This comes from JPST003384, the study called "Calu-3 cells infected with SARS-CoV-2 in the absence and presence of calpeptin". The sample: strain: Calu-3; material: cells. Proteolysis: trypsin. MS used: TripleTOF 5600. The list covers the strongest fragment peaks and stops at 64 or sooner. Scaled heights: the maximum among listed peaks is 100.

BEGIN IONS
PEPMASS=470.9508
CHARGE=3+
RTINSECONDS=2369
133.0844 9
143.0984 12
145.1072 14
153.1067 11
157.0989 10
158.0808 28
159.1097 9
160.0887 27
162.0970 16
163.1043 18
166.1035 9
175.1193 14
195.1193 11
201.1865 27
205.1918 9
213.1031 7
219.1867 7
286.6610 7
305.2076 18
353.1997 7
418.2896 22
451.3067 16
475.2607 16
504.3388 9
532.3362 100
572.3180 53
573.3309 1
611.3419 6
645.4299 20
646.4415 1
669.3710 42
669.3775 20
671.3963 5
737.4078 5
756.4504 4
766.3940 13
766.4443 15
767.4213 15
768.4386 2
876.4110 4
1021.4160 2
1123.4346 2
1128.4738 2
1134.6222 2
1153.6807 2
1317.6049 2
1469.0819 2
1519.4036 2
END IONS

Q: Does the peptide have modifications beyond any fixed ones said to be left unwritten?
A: Yes. To report: an iTRAQ 8-plex tag on the N-terminus.

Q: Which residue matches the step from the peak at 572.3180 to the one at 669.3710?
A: Observed difference: 97.0530. Matching residue: proline (P). Residue mass: 97.0528.

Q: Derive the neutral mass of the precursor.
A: Taking the proton mass 1.00728 off the m/z and then multiplying by 3 gives 1409.831 Da.

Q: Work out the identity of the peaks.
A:
y1+ +R: 175.1193
y4+ +SVN: 475.2607
y5+ +P: 572.3180
y5++: 286.6610
y6+ +P: 669.3710
b1+ +(+304.21)-I: 418.2896
b2+ +N: 532.3362
b3+ +I: 645.4299
a2+: 504.3388

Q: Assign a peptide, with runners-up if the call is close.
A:
1. (+304.21)-INIPPPSVNR | secure

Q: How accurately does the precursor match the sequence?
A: The deviation from the calculated m/z of 470.9505 is +0.6 ppm.

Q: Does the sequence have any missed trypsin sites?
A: None were missed.